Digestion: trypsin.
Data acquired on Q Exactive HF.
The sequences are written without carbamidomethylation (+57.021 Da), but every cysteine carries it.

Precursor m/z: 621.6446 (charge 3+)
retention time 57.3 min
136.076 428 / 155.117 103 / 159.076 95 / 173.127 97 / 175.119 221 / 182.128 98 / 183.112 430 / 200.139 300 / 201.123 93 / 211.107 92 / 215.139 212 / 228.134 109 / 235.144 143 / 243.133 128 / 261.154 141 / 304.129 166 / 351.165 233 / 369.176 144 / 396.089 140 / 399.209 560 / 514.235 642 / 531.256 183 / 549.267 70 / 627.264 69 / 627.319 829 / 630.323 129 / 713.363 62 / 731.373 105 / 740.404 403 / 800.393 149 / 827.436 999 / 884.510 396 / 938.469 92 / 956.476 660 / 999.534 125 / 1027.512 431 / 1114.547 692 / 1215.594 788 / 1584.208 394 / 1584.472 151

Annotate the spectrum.
175.119 (y(1)), 399.209 (y(3)), 514.235 (y(4)), 627.319 (y(5)), 740.404 (y(6)), 827.436 (y(7)), 956.476 (y(8)), 1027.512 (y(9)), 1114.547 (y(10)), 1215.594 (y(11)), 228.134 (b(2)), 549.267 (b(5)), 938.469 (y(8)-H2O), 211.107 (b(2)-NH3), 369.176 (b(4)-NH3), 531.256 (b(5)-H2O), 630.323 (b(6)-H2O), 731.373 (b(7)-H2O), 200.139 (a(2)), 159.076 (internal GT), 173.127 (internal VT-CO), 183.112 (internal VT-H2O), 201.123 (internal VT), 136.076 (immonium Y)

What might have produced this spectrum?
QVGTYVTSAESLLDSHR
Confidence: firm, 99%

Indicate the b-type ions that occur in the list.
b2 and b5.

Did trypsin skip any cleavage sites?
There are none.